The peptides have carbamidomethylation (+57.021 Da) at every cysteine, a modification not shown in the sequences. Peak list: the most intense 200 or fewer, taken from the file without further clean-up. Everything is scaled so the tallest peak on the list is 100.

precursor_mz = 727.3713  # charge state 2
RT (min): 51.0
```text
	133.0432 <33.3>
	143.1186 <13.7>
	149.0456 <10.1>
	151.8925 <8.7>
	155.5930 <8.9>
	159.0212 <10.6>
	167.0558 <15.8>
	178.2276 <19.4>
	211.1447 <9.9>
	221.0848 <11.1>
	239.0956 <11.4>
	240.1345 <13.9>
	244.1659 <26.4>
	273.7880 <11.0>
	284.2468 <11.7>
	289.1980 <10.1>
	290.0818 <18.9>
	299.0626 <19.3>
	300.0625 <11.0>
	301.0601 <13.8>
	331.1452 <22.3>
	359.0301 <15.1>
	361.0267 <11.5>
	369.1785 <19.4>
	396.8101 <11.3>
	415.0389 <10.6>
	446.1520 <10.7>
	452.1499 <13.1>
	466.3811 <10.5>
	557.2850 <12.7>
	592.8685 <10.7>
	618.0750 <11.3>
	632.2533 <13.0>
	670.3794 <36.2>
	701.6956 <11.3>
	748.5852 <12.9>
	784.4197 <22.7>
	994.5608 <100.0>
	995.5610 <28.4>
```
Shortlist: {"VACEPINPSELPK": "fairly high, 90%"}
Modifications: only the fixed ones; Chemical formula: C63H104N16O21S; Theoretical neutral mass: 1452.7283 Da; Precursor error: -0.2 ppm; Matched intensity: 42%; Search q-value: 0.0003; Source protein: U5 small nuclear ribonucleoprotein component, putative (PBANKA_1202200, A0A509AMZ9); Location: 742-754; Protein's organism: Plasmodium berghei; Measured neutral mass: 1452.728 Da
Fragment assignments:
133.0432: Imm-C(cam)
143.1186: a2
244.1659: y2
331.1452: b3
670.3794: y6
784.4197: y7
994.5608: y9
995.5610: y9 M+1

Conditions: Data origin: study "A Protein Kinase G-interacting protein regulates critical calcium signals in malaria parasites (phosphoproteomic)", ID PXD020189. Sample origin: Plasmodium berghei ANKA. Proteins separated by SDS-PAGE, 180-220 kDa band excised, in-gel trypsin digestion, TiO2 then Fe-NTA phosphopeptide enrichment; nanoLC C18 90 min gradient, Orbitrap Fusion Lumos DDA with HCD. Sample conditions: strain: ANKA. Protein cleavage by trypsin. Instrument for these spectra: Orbitrap Fusion Lumos.